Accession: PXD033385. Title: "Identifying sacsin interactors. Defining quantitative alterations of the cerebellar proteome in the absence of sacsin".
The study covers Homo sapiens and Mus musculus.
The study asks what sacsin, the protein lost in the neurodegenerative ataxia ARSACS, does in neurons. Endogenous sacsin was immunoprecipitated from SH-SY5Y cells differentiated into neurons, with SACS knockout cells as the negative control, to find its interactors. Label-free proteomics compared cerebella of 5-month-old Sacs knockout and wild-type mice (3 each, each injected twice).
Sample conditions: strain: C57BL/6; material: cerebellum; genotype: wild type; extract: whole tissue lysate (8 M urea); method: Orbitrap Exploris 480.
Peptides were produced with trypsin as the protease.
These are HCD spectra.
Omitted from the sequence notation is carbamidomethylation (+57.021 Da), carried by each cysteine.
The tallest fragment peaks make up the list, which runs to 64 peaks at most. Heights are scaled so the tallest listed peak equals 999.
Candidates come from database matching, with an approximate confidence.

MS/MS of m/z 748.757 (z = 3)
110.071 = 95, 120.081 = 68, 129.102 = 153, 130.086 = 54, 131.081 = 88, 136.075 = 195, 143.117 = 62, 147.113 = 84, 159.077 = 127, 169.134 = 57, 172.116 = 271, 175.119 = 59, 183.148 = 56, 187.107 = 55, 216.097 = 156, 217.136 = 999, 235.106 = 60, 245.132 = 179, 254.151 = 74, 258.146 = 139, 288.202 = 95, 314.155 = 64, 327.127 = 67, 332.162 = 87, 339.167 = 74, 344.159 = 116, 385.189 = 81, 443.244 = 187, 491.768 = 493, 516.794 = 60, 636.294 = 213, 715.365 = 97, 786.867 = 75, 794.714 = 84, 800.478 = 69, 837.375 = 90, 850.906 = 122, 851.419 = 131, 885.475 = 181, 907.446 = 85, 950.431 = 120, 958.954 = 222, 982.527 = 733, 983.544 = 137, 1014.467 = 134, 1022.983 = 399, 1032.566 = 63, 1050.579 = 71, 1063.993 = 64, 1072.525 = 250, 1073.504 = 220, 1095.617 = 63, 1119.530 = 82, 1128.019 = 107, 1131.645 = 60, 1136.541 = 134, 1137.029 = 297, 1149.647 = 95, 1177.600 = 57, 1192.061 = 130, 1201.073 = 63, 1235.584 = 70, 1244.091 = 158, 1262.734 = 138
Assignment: KKTDTLLYSVLPPSVANELR
Probability correct: 0.90
Runners-up: none in contention
Formula: C101H170N26O31
Calculated monoisotopic mass: 2243.2525 Da
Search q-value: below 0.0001
Neutral mass: 2243.249 Da
Assigned peaks:
- b2 2+, 129.102
- immonium Y, 136.075
- y1, 175.119
- int. SVA, 258.146
- y2, 288.202
- y8 2+, 443.244
- y9 2+, 491.768
- b9-H2O 2+, 516.794
- b7, 800.478
- y8, 885.475
- y9, 982.527
- b9-H2O, 1032.566
- b9, 1050.579
- y10, 1095.617
- b10-H2O, 1131.645
- b10, 1149.647
- b11, 1262.734